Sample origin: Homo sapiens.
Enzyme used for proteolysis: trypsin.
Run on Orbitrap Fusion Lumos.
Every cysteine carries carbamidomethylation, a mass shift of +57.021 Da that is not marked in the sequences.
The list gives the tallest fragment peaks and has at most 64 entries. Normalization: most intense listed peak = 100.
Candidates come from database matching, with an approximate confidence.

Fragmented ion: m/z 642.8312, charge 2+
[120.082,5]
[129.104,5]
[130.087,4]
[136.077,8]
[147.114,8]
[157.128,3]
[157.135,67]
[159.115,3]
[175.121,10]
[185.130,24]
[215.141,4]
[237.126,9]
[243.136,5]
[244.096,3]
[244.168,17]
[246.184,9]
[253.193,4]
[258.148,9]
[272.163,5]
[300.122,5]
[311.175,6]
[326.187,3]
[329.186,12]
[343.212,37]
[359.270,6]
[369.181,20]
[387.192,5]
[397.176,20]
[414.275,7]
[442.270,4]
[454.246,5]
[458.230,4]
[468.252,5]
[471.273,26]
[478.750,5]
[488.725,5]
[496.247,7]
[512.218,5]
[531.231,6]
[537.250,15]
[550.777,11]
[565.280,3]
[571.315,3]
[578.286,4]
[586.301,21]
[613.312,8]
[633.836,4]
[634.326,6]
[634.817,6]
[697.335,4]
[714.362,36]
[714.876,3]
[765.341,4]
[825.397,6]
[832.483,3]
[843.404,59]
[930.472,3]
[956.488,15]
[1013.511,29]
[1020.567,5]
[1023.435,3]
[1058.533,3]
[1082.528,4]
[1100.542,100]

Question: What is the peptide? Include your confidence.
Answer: AISGLEQDQPAR
Confidence in the match: 0.99
Lower-ranked matches: n/a

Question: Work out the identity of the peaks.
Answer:
y1	175.121
y3	343.212
y4	471.273
y5	586.301
y6	714.362
y7	843.404
y8	956.488
y8++	478.750
y9	1013.511
y10	1100.542
y10++	550.777
b2	185.130
b3	272.163
b4	329.186
b5	442.270
b6	571.315
y3-NH3	326.187
y4-NH3	454.246
y6-NH3	697.335
y7-H2O	825.397
y10-H2O	1082.528
b4-H2O	311.175
a2	157.135
a3	244.168
a5	414.275
precursor-H2O++	633.836
precursor-NH3++	634.326
internal LE-CO	215.141
internal LE	243.136
internal QD	244.096
internal ISG	258.148
internal SGLE	387.192

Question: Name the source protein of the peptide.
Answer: Zinc finger protein ZPR1 (ZPR1, O75312), residues 153 to 164.